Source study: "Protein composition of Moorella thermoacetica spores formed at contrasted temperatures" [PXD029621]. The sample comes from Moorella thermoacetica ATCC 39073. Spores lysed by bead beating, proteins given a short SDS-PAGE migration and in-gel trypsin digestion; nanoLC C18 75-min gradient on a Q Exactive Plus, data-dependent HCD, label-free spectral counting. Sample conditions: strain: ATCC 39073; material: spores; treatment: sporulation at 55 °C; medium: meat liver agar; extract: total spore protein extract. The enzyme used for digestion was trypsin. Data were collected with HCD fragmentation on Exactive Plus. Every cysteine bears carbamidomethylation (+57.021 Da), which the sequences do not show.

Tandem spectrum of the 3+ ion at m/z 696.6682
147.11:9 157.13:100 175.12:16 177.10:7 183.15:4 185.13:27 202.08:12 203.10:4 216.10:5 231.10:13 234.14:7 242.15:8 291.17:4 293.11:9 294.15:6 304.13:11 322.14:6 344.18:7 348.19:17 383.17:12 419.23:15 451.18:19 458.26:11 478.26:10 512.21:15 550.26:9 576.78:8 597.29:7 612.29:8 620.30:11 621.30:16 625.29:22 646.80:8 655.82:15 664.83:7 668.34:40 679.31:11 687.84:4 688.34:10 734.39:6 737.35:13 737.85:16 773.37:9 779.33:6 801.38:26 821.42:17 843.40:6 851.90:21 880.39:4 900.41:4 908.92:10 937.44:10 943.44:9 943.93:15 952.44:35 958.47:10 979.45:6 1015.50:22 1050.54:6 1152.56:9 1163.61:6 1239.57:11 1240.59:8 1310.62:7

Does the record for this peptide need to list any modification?
No modification to report.

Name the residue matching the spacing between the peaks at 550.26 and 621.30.
A difference of 71.04 is observed; it matches alanine (A), residue mass 71.04.

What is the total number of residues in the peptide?
The peptide has 22 residues.

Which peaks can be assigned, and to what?
y1: 147.11
y2: 234.14
y3: 291.17
y4: 348.19
y5: 419.23
y6: 550.26
y7: 621.30
y8: 734.39
y9: 821.42
y10: 958.47
y11: 1015.50
y12: 1152.56
y12^2: 576.78
y13^2: 620.30
y14: 1310.62
y14^2: 655.82
y15^2: 737.35
y17^2: 801.38
y18^2: 851.90
y19^2: 908.92
y20^2: 952.44
b2: 185.13
y19-17^2: 900.41
y20-18^2: 943.44
y20-17^2: 943.93
b7-18: 597.29
b13-18^2: 625.29
a2: 157.13
int. SN: 202.08
int. NT: 216.10
int. YAS-18: 304.13
int. YAS: 322.14
y15^2 13C: 737.85

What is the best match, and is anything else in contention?
AISNTGAYASHGHSIAMAGGSK [high]
Apparently also in the isolation window: TELLNNQDYRK/2 at m/z 697.36, with b2 231.10, b3 344.18, y7 937.44, y8 1050.54, y9 1163.61